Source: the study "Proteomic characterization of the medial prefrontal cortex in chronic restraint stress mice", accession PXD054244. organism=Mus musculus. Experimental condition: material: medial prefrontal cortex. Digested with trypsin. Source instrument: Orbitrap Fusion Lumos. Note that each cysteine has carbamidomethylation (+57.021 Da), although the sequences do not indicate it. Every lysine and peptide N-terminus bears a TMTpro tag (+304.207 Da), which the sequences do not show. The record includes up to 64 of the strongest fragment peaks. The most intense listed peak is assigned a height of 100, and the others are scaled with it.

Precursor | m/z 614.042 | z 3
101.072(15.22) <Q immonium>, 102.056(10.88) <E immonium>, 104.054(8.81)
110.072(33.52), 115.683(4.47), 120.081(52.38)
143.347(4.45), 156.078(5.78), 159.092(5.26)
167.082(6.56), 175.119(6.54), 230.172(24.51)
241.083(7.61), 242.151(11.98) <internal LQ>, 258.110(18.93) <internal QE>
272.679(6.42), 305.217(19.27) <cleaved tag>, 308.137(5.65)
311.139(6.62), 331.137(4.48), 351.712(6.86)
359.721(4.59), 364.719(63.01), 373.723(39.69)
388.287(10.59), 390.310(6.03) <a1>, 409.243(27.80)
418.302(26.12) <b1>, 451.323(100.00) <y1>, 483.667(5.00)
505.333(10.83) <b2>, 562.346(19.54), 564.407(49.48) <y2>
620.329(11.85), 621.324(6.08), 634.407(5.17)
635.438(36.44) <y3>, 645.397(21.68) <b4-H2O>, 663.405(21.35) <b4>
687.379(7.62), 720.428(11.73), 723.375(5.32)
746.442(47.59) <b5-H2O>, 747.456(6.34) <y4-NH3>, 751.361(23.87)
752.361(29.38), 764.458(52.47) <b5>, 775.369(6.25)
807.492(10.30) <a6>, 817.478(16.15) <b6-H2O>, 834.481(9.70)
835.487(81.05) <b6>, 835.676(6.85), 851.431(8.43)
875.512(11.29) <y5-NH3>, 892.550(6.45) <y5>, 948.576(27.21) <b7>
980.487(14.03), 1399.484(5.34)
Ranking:
1) ISGTTALQEALK | high
Bond coverage: 9 of 11 | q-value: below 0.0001 | Precursor neutral mass: 1839.104 Da